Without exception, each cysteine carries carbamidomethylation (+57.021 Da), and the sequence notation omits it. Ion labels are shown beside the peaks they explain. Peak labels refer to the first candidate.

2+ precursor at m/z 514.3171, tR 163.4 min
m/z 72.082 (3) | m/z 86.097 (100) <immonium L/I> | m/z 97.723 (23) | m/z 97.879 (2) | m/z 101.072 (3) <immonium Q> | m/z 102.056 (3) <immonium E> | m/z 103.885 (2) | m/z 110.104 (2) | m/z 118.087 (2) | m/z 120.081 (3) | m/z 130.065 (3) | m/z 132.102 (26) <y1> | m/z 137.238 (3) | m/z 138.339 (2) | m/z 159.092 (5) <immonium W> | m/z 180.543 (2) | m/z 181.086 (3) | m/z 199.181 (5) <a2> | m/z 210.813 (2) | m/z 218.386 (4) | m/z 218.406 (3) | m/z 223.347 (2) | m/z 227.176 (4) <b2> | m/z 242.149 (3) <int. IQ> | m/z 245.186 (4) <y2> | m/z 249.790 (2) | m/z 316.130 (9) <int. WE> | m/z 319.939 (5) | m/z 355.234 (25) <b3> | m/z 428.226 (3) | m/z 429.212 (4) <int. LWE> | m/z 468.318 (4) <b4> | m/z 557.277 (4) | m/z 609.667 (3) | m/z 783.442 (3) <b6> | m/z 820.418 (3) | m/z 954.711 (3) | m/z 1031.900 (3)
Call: IIQLWELL
How sure: fairly high
PTMs: none | Elemental formula: C51H82N10O12 | Calculated monoisotopic mass: 1026.6114 Da | Explained intensity: 70% | Cleavages seen: 5 of 7 | Protein match: Spectrin beta chain (NEMVEDRAFT_v1g165235, A7S1C0) | Protein positions: 475-482 | Protein's organism: Nematostella vectensis | Observed mass: 1026.620 Da

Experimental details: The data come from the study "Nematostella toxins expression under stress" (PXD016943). The sample derives from Nematostella vectensis. The study asks how abiotic stress affects venom (toxin) production in the sea anemone Nematostella vectensis from populations along a latitudinal cline. For proteomics, female polyps from a Massachusetts and a North Carolina population were exposed to a combined stress (heat, salinity, UV) or kept at control conditions, and their proteomes were compared by label-free quantification, with control and stress samples run in pairs and technical triplicates. Sample conditions: material: whole polyps (3 females pooled); strain: North Carolina population; treatment: control (20 °C, normal conditions). The proteins underwent trypsin digestion. Mass spectrometer Q Exactive, fragmentation HCD.